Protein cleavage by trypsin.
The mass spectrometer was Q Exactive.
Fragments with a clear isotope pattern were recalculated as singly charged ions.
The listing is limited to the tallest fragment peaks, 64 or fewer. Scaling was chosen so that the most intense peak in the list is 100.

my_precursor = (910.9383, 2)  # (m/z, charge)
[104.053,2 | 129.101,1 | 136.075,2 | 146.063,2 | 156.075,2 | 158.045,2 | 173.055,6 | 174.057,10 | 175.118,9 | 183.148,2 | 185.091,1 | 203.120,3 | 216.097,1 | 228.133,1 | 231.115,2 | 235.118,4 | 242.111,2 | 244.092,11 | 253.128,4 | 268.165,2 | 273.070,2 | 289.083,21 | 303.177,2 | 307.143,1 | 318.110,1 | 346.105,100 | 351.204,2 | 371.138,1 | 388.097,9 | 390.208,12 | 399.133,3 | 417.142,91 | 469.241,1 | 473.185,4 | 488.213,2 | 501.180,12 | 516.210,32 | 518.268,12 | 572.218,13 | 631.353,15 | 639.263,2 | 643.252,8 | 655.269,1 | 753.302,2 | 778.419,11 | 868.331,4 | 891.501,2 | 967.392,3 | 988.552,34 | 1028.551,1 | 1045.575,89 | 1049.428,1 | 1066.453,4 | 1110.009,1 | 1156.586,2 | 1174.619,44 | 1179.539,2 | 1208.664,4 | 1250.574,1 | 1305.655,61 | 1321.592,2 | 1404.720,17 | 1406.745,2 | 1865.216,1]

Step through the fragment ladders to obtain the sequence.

The uncharged mass of the precursor at m/z 910.9383 (2+) is 1819.862 Da.

y series, C-terminal residue first, counted from water plus a proton (19.018):
y1 175.118: +156.100 = R
y2 303.177: +128.059 = Q
y3 390.208: +87.031 = S
y4 518.268: +128.060 = Q
y5 631.353: +113.085 = L/I
y6 778.419: +147.066 = F
y7 891.501: +113.082 = L/I
y8 988.552: +97.051 = P
y9 1045.575: +57.023 = G
y10 1174.619: +129.044 = E
y11 1305.655: +131.036 = M
y12 1404.720: +99.065 = V
From the end of the y ladder to the whole peptide (MH+): 416.15 = a gap that this step does not resolve

In the b series, reading runs from the N-terminus and begins at a proton (1.007):
b1 174.057: +173.050 = M with the terminal +42.01
b2 289.083: +115.026 = D
b3 346.105: +57.022 = G
b4 417.142: +71.037 = A
b5 516.210: +99.068 = V

Answer: the peptide is (ac)-MDGAVMEGPLFLQSQR, with calculated mass 1819.860 Da. The ladders do not distinguish L from I.

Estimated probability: 99%
Ions assigned: 346.11 (b3); 417.14 (b4); 1045.58 (y9); 1305.66 (y11); 1174.62 (y10); 988.55 (y8); 516.21 (b5); 289.08 (b2); 1404.72 (y12); 631.35 (y5); 390.21 (y3); 518.27 (y4); 244.09 (internal DGA); 778.42 (y6); 174.06 (b1); 175.12 (y1); 173.06 (internal DG); 399.13 (b4-H2O); 203.12 (internal VM-CO); 488.21 (a5); 303.18 (y2); 146.06 (a1); 231.12 (internal VM); 268.17 (internal GPL); 104.05 (immonium M); 891.50 (y7); 1028.55 (y9-NH3); 216.10 (internal QS); 228.13 (internal GAV); 318.11 (a3)